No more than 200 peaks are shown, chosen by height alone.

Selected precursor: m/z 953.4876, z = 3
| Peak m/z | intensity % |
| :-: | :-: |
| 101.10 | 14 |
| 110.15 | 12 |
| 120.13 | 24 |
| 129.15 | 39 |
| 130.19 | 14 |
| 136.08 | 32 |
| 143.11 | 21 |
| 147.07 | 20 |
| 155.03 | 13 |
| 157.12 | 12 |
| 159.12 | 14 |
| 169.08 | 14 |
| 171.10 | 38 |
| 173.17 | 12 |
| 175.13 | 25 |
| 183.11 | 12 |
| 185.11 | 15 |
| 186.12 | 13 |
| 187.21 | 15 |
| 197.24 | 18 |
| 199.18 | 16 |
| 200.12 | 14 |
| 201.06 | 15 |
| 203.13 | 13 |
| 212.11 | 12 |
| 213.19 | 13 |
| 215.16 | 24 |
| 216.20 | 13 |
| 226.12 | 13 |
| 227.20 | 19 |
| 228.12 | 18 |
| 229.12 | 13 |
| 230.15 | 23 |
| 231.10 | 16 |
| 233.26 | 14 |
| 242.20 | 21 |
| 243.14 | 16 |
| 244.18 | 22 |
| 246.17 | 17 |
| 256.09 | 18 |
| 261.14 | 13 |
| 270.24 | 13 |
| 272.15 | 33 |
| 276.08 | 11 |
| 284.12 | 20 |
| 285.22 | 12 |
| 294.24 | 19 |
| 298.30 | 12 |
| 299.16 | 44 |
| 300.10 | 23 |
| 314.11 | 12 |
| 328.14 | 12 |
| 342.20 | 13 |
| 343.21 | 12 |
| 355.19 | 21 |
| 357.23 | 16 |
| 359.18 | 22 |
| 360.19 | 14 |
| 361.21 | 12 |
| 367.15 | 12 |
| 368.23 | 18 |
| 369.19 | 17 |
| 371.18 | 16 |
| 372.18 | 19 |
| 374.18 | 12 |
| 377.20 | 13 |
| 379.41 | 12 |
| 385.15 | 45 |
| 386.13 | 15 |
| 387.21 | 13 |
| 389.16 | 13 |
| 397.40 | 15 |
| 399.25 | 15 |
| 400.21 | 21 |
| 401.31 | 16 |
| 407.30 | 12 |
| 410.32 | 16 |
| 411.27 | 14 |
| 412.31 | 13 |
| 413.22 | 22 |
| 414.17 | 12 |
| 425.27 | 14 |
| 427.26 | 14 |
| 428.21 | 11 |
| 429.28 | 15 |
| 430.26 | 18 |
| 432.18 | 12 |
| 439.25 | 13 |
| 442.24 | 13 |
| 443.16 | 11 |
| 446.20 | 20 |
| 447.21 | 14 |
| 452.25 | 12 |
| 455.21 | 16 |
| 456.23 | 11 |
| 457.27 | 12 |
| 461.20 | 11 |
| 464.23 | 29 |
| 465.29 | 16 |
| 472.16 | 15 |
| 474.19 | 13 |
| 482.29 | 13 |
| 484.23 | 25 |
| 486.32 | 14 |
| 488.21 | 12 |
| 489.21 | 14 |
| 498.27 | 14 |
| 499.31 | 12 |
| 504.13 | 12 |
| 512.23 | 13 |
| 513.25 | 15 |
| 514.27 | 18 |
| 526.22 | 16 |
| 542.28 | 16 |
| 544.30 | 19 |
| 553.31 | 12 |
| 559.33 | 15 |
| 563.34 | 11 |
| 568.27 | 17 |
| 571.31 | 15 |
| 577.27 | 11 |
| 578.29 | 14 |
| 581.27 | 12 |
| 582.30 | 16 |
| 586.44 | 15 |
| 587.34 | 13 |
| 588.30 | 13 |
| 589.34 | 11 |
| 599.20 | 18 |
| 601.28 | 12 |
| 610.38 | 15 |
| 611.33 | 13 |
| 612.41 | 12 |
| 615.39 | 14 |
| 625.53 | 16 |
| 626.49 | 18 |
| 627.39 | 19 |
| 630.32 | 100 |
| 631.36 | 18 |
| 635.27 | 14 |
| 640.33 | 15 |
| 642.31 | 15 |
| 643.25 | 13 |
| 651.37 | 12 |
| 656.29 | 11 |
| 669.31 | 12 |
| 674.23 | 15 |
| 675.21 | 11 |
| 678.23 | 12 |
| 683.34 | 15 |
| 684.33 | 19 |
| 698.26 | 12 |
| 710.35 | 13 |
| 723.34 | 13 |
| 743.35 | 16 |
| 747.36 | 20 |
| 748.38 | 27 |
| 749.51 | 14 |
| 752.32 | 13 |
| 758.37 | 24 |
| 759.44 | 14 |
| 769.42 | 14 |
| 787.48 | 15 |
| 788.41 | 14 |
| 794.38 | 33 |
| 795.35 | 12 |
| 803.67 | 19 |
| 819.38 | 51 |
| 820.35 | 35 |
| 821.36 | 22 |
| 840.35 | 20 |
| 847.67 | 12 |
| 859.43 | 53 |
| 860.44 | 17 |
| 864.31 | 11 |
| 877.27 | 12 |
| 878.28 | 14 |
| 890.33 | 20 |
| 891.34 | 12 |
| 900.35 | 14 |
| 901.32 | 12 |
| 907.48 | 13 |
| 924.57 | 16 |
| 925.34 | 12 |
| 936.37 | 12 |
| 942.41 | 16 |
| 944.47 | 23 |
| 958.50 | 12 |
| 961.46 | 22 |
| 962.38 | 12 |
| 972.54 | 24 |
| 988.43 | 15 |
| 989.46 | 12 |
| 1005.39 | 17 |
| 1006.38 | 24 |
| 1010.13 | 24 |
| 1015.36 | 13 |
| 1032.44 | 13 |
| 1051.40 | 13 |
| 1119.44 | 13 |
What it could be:
* (+26.02)-DNEVDKILGLEIGADDYITKPFNPR	85%
* anything else	15%
PTMs: an acetaldehyde adduct on the N-terminus | Calculated monoisotopic mass: 2857.4498 Da | Precursor neutral mass: 2857.441 Da
Peak assignments: 120.13 [immonium F]; 136.08 [immonium Y]; 175.13 [y1]; 256.09 [b2]; 272.15 [y2]; 367.15 [b3-H2O]; 385.15 [b3]; 484.23 [b4]; 599.20 [b5]; 630.32 [y5]; 631.36 [y5 13C]; 747.36 [y13++ or b14++]; 758.37 [y6]; 759.44 [y6 13C]; 840.35 [b7]; 859.43 [y7]; 860.44 [y7 13C]; 972.54 [y8]; 1010.13 [y18++]

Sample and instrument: Proteins were subjected to digestion with trypsin. The spectra were recorded on Orbitrap Fusion Lumos. Low-resolution MS/MS; allow 0.5 m/z on fragment masses.